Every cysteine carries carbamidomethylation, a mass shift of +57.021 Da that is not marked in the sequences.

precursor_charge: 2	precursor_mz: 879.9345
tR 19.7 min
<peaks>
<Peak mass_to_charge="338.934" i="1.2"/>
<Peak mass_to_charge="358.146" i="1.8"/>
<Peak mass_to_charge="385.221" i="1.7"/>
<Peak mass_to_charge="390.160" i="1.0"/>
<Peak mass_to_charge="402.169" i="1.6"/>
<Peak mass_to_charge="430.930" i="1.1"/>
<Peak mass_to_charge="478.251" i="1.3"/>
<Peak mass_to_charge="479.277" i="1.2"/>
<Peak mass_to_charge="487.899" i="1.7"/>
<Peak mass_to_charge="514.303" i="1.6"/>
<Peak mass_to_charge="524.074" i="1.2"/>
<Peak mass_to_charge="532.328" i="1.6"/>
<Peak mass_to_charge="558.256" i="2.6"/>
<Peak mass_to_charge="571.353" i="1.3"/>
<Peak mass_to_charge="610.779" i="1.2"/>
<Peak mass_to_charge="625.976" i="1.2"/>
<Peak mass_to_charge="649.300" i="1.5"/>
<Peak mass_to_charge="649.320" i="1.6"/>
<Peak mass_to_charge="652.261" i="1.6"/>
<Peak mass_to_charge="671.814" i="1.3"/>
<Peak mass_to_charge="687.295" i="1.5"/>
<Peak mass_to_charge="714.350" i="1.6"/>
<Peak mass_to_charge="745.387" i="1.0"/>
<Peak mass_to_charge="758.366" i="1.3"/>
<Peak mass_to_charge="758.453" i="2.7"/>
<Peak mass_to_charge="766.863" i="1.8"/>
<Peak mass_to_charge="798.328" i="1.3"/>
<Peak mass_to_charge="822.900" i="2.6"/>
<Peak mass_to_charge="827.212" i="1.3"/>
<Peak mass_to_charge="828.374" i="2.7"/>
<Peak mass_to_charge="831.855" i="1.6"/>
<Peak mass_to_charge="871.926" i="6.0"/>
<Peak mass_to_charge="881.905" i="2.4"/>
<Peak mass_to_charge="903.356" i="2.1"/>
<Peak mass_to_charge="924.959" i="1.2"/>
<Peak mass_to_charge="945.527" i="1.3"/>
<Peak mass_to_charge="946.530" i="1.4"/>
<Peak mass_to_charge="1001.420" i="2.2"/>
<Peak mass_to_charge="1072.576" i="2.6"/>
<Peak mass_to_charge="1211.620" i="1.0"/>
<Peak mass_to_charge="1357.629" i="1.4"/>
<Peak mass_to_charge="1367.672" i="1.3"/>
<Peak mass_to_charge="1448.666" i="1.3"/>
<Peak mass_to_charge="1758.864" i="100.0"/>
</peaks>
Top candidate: NLSNEEQADQVREVK, probable
Molecular formula: C71H119N23O29
Calculated monoisotopic mass: 1757.8544 Da
Error: +0.0 ppm
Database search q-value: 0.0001
From protein: Inosine-5'-monophosphate dehydrogenase (guaB, A0A0H3C768)
Species: Caulobacter vibrioides
Observed mass: 1757.854 Da
Order not shown by the fragments: N1-E5, Q7-D9, Q10-K15
Assigned peaks: y4-NH3 514.30 | b5 558.26 | b6 687.30 | y6 758.45 | b7-NH3 798.33 | b9 1001.42 | y9 1072.58 | prec 1758.86

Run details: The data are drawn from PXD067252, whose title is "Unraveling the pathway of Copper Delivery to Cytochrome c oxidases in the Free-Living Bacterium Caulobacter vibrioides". Organism: Caulobacter vibrioides NA1000. Recorded for this sample: strain: NA1000; material: whole cells. Proteins were subjected to digestion with trypsin. MS instrument: timsTOF Pro.